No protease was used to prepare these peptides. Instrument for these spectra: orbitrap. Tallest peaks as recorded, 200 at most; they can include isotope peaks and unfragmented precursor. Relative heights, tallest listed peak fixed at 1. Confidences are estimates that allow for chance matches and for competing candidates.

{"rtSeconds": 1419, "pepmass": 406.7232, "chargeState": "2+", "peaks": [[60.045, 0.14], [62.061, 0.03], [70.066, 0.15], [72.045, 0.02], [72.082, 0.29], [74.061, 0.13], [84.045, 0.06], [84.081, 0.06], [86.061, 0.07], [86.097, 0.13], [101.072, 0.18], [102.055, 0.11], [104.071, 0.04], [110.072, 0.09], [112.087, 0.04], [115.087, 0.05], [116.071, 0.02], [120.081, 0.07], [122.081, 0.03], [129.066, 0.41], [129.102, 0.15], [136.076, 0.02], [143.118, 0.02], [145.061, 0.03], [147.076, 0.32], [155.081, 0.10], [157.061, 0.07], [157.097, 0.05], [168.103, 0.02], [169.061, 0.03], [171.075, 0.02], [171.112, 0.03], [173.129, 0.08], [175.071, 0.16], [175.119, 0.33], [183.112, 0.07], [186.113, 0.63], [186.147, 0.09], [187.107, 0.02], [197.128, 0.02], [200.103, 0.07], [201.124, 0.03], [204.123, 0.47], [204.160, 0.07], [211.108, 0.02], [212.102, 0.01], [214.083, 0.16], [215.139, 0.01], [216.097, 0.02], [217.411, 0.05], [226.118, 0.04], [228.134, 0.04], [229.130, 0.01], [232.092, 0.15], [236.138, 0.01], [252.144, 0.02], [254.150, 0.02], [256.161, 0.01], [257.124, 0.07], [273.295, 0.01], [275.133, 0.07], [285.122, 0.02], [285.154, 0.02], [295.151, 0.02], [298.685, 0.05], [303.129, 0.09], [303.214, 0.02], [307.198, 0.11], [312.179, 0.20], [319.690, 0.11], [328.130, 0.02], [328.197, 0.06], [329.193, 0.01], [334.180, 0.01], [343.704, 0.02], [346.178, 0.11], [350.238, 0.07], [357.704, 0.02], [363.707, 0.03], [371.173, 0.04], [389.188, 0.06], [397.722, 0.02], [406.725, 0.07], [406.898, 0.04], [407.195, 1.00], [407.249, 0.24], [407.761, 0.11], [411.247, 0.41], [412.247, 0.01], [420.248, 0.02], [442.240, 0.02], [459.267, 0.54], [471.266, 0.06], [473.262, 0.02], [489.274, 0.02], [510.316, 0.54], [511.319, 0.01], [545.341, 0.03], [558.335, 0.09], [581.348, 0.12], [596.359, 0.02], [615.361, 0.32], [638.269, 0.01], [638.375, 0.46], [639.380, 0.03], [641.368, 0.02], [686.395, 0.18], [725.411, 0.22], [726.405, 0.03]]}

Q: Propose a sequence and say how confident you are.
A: SSGAVVHR
ID confidence: 99%
Other possibilities: none found

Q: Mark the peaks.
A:
ion	m/z
y4	510.316
y6	638.375
y3	411.247
y1	175.119
a2	147.076
imm V	72.082
y7	725.411
y2	312.179
b2	175.071
b3-H2O	214.083
b3	232.092
a1	60.045
y5	581.348
y6++	319.690
b4	303.129
imm H	110.072
a4	275.133
b2-H2O	157.061
precursor++	406.725
GAV internal	228.134
imm R-NH3	112.087
y6 isotope	639.380
SGA internal	216.097
precursor-H2O++	397.722
b4-H2O	285.122
y2-NH3	295.151
y4 isotope	511.319
y3 isotope	412.247

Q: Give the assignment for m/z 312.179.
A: m/z 312.179 is labelled y2, which refers to the last 2 residues (HR), charge 1+.

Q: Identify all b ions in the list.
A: b2, b3 and b4.

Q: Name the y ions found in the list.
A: y1, y2, y3, y4, y5, y6 and y7.